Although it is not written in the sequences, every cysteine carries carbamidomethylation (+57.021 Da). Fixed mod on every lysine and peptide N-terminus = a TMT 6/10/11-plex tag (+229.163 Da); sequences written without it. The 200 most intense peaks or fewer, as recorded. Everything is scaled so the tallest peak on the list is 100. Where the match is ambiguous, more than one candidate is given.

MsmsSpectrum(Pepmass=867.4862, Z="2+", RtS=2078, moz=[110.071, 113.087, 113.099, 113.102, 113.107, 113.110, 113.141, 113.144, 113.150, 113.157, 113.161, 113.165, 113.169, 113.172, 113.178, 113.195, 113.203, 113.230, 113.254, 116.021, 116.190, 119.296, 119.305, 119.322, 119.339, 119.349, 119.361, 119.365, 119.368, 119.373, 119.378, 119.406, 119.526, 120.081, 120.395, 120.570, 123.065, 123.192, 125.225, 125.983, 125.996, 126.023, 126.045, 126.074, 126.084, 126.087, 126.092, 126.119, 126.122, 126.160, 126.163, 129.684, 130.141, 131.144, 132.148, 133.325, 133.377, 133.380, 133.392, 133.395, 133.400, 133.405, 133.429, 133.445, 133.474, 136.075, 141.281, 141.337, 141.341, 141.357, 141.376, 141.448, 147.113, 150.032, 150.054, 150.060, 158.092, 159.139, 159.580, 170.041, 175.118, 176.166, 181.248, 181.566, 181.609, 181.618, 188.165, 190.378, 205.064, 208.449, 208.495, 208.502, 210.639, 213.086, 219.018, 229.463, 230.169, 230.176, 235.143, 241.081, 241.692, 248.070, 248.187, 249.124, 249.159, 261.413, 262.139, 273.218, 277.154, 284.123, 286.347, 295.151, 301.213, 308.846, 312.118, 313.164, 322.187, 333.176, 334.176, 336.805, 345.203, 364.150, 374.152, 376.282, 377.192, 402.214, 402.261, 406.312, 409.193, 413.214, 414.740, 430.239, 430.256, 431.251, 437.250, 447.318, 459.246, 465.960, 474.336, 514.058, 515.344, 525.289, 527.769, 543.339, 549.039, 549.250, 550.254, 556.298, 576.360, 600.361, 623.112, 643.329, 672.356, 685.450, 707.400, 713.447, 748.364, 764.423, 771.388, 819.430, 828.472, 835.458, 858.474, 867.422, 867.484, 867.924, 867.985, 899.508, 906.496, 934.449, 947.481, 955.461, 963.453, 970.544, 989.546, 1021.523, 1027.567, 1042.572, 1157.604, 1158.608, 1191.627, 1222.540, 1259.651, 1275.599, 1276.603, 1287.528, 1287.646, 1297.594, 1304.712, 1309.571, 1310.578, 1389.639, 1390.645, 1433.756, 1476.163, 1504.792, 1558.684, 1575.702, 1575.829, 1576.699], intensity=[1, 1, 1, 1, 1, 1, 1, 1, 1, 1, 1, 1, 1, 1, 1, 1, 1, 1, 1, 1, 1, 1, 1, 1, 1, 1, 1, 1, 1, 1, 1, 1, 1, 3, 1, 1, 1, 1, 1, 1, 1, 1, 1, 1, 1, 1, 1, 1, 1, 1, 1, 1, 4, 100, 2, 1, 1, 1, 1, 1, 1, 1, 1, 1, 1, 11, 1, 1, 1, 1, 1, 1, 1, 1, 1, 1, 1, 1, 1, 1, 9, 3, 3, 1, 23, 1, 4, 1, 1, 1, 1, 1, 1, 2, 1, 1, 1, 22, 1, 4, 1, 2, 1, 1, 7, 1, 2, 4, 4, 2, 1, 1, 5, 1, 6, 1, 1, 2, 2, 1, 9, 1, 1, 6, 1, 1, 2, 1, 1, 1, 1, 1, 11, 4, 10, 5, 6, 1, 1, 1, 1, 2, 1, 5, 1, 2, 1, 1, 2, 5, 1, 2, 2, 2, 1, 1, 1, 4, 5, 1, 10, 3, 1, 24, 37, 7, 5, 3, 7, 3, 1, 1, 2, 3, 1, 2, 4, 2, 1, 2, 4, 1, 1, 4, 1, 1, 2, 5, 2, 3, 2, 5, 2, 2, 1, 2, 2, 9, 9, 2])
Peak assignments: 126.12 tag reporter, 126.12 tag reporter, 130.14 tag reporter, 131.14 tag reporter, 132.15 tag reporter isotope, 230.17 intact tag, 273.22 a1, 301.21 b1, 376.28 y1, 402.26 a2, 430.26 b2, 447.32 y2, 515.34 a3, 543.34 b3, 576.36 y3, 600.36 b4, 685.45 a5, 707.40 y4, 713.45 b5, 764.42 y5, 828.47 b6, 835.46 y6, 858.47 precursor-H2O++, 867.48 precursor++, 867.99 precursor++ isotope, 899.51 b7, 906.50 y7, 970.54 b8, 1021.52 y8, 1027.57 b9, 1158.61 b10, 1191.63 y10, 1259.65 a11, 1287.65 b11, 1304.71 y11, 1433.76 y12
Peptide: AELGLDAAGMEAK
How sure: almost certain
Modifications: only the fixed ones
Formula: C69[13C]8H130N16[15N]2O24S
Calculated mass: 1732.9435 Da
Error: +8.3 ppm
Explained intensity: 42%
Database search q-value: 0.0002
Observed mass: 1732.958 Da
Residues whose order the peaks leave open: none

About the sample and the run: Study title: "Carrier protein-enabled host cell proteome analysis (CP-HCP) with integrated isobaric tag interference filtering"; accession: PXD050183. The sample material stems from Escherichia coli. Experimental condition: strain: DH5-alpha; material: cell lysate digest; medium: LB broth. Cleaved with trypsin. Acquisition: HCD on Orbitrap Fusion.